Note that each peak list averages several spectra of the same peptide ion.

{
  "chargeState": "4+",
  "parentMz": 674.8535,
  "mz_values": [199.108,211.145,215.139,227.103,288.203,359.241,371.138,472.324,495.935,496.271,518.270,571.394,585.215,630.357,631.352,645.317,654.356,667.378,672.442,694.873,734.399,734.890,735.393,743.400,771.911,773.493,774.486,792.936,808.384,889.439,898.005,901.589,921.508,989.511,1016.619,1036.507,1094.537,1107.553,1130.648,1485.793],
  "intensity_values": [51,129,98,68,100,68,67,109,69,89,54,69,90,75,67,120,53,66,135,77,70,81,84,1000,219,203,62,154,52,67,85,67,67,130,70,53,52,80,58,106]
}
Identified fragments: [(288.203, "y2 +LR"), (359.241, "y3 +A"), (472.324, "y4 +I"), (571.394, "y5 +V"), (672.442, "y6 +T"), (773.493, "y7 +T"), (901.589, "y8 +K"), (1016.619, "y9 +D"), (1130.648, "y10 +N"), (630.357, "y11++ +E"), (694.873, "y12++ +E"), (1485.793, "y13 +P"), (743.400, "y13++"), (495.935, "y13+++"), (792.936, "y14++ +V"), (898.005, "y16++ +PL"), (734.399, "y13-H2O++"), (734.890, "y13-NH3++"), (371.138, "b3-NH3"), (1094.537, "b10-H2O"), (199.108, "internal PE-CO"), (211.145, "internal PL"), (227.103, "internal PE"), (585.215, "internal PEEND"), (496.271, "y13+++ iso1"), (735.393, "y13-NH3++ iso1"), (774.486, "y7 iso1")]
Call: QMQVGGK[Carboxymethyl]DPLVPEENDKTTVIALR, 0.99
Modifications: carboxymethylation on K7
Molecular formula: C115H194N32O40S
Matched intensity: 74%
Cleavages seen: 14 of 23
Organism: Escherichia coli

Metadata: Source organism: Escherichia coli. Peptides were fragmented with HCD.